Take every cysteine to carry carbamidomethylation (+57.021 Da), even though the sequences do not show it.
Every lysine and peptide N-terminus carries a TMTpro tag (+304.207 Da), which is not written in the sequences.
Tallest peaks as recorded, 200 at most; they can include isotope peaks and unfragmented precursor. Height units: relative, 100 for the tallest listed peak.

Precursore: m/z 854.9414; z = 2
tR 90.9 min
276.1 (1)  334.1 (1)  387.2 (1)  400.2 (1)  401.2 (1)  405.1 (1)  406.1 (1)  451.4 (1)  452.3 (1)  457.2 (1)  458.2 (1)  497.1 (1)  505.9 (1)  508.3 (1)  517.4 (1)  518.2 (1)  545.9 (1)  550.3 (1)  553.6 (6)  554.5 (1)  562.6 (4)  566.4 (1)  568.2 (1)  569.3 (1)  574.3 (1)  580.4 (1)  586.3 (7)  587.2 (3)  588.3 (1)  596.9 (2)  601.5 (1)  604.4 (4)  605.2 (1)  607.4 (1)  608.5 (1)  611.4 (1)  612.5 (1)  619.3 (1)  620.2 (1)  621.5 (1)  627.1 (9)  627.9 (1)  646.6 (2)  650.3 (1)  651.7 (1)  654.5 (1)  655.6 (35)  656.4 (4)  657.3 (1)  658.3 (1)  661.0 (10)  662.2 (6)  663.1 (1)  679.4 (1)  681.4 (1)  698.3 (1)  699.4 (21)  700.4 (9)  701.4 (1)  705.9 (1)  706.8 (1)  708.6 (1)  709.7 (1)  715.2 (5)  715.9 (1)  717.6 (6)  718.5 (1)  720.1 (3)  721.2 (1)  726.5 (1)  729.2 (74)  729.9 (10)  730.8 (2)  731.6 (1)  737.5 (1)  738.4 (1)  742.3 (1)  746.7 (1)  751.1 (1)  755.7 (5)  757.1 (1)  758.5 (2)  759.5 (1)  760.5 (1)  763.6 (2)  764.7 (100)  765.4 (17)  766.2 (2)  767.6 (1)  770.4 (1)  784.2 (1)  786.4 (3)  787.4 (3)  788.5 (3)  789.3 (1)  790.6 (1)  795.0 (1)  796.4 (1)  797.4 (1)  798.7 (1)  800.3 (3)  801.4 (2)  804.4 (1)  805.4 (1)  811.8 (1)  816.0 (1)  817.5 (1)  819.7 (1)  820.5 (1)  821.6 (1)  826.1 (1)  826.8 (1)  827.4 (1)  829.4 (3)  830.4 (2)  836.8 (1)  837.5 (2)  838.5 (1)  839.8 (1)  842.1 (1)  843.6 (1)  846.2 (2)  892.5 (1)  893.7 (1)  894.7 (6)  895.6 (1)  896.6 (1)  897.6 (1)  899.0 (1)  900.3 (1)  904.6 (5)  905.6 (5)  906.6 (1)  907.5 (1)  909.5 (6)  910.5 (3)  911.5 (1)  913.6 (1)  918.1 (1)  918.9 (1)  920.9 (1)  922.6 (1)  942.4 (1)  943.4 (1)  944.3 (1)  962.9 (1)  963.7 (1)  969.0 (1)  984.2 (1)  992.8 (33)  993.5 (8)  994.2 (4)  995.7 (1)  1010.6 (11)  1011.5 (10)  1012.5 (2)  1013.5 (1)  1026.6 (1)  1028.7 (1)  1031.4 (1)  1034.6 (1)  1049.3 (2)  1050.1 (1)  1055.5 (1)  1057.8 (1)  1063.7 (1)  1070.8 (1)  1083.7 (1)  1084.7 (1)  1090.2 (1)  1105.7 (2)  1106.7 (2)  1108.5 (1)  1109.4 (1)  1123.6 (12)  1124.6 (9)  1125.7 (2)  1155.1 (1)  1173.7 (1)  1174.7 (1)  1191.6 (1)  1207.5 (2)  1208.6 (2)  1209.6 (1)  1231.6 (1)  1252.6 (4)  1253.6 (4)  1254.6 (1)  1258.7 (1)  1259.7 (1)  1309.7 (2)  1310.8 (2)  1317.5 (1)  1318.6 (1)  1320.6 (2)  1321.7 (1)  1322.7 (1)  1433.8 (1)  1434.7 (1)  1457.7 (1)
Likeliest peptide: SSGYPLTIEGFAY - high, 90%
Modifications: only the fixed ones; Elemental formula: C74[13C]7H118N14[15N]2O24; Calculated monoisotopic mass: 1707.8680 Da; Precursor mass error: +0.1 ppm; Intensity explained: 14%; Bond coverage: 3 of 12; Precursor neutral mass: 1707.868 Da; Cleavage: one end was not made by the enzyme
Fragment annotation:
586.3,y5+
587.2,y5+ M+1
699.4,y6+ or b4+
800.3,y7+
909.5,b6+
910.5,b6+ M+1
993.5,b7-NH3+ or y9-NH3+
1010.6,y9+ or b7+
1123.6,b8+
1124.6,b8+ M+1
1252.6,b9+

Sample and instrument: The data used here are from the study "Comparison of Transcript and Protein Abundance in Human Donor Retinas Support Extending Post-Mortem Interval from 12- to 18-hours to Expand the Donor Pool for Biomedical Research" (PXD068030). Organism of origin: Homo sapiens. Experimental condition: material: retina (macular punch inferior to fovea); mixed in multiplex: post-mortem interval 12 h and 18 h, 7 donors; fraction: high pH fraction 26% acetonitrile. Digested with trypsin. The instrument was Orbitrap Eclipse, and the fragmentation method was CID. Fragment m/z values are accurate only to about 0.5.